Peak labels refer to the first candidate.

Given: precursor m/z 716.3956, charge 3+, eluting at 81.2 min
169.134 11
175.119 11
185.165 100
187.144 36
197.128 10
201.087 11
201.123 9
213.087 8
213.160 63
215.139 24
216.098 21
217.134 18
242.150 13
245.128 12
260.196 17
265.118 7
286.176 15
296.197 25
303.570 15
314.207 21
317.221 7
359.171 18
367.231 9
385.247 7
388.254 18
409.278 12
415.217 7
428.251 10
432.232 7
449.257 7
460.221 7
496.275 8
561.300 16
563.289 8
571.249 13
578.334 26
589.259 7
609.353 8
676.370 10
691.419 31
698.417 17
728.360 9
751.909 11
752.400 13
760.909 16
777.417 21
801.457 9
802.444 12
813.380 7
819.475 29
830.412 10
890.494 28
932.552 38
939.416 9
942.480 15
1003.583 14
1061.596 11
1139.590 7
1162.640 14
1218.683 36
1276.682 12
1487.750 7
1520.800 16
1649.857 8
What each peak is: a(2) = 185.165, b(2) = 213.160, y(7) = 932.552, int(TI-CO) = 187.144, y(5) = 691.419, y(6) = 819.475, y(4) = 578.334, b(3)-H2O = 296.197, int(TI) = 215.139, b(3) = 314.207, int(NT) = 216.098, int(PF-CO) = 217.134, int(PFN) = 359.171, y(3) = 388.254, y(2) = 260.196, y(4)-NH3 = 561.300, y(12)++ = 760.909, y(12) = 1520.800, int(TIA) = 286.176, y(9) = 1162.640, y(12)-NH3++ = 752.400, int(LQ) = 242.150, b(4)-H2O = 409.278, y(10) = 1276.682, int(PF) = 245.128, y(6)-NH3 = 802.444, y(12)-H2O++ = 751.909, y(8) = 1061.596, int(AE) = 201.087, int(TI-H2O) = 197.128, int(VT) = 201.123, b(6)-H2O = 609.353, y(13) = 1649.857, int(TIAE) = 415.217, int(PFNT) = 460.221, int(VTIA) = 385.247, int(PFNTE) = 589.259
Match: IVTIAEPFNTELQLW(+3.99)QIK (90%)
Elemental formula: C100H159N23O29
Calculated mass: 2146.1674 Da
Intensity explained: 70%
Protein match: Glutamyl aminopeptidase (ENPEP, Q32LQ0)
Neutral mass: 2146.165 Da

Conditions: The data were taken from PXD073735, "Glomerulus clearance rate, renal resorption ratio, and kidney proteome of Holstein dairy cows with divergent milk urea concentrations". Taxonomy: Bos taurus. The sample: strain: German Holstein; material: kidney cortex and medulla; medium: total mixed ration, 15% crude protein. The protein sample was treated with trypsin for digestion. The data come from Q Exactive HF.